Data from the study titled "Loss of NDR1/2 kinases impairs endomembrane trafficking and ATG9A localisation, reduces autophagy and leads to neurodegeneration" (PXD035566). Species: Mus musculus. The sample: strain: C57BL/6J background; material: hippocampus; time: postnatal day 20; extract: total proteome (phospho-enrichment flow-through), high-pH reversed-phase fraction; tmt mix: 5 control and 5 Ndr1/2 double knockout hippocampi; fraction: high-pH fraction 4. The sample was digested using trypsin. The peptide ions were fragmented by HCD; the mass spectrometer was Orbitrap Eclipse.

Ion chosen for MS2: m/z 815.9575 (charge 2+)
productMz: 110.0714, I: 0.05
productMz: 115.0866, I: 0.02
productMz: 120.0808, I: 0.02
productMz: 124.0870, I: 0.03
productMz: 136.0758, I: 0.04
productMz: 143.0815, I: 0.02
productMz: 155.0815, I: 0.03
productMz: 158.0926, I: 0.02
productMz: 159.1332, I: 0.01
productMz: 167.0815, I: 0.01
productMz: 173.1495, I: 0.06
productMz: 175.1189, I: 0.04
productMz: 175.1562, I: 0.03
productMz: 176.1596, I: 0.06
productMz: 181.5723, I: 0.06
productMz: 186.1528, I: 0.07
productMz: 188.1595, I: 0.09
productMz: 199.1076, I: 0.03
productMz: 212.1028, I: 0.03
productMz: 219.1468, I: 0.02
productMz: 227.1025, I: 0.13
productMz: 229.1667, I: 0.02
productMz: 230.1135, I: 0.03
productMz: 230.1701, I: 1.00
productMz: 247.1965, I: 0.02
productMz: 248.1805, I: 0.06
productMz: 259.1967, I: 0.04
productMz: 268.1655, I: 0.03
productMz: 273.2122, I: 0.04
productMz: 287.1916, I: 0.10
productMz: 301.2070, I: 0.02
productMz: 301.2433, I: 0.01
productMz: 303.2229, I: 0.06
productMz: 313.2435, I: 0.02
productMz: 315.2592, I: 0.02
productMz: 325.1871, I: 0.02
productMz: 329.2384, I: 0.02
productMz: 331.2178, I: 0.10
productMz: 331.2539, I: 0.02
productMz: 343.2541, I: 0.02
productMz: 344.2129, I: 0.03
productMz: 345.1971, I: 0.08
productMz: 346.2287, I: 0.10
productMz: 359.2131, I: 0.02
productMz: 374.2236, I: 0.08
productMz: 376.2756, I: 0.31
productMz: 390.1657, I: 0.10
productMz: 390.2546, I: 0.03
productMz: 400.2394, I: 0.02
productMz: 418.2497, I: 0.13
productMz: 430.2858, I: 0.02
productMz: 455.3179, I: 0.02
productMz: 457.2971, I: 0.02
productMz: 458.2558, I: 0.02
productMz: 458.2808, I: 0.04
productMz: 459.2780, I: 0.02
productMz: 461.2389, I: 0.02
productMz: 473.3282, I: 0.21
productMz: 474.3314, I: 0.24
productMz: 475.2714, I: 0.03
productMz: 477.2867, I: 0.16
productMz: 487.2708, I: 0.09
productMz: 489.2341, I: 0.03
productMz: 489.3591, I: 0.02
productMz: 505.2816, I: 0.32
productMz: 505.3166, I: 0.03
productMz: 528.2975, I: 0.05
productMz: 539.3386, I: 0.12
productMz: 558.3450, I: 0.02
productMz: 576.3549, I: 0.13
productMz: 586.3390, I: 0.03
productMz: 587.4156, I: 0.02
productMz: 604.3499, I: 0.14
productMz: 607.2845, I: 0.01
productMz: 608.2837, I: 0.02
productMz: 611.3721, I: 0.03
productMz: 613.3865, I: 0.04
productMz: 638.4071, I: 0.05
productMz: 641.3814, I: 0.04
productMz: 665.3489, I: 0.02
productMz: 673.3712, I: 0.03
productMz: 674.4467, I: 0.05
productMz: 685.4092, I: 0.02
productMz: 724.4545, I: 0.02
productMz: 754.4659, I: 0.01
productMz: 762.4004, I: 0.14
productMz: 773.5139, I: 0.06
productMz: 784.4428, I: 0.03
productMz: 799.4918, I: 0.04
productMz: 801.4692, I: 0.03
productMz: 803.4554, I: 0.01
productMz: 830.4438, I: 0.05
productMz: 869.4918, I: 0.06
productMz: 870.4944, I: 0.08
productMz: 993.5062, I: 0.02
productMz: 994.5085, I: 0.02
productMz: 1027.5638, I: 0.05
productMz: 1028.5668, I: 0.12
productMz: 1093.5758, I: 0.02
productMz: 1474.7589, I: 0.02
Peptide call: [+229.1629]-TSSVPEYVYK[+229.1629]
Probability correct: 99%
Close rivals: none found
Precursor mass error: -0.9 ppm
Explained intensity: 49%
Cleavages seen: 8 of 9
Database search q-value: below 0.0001
Protein match: Plakophilin-2 (Pkp2, Q9CQ73)
Peak identities: 376.28 y_1; 539.34 y_2; 638.41 y_3; 801.47 y_4; 1027.56 y_6; 331.22 b_1; 418.25 b_2; 505.28 b_3; 604.35 b_4; 830.44 b_6; 993.51 b_7; 784.44 y_4-NH3; 400.24 b_2-H2O; 487.27 b_3-H2O; 586.34 b_4-H2O; 303.22 a_1; 390.25 a_2; 477.29 a_3; 576.35 a_4; 390.17 PEY internal; 489.23 VPEY internal; 136.08 immonium Y; 230.17 whole tag; 994.51 b_7 M+1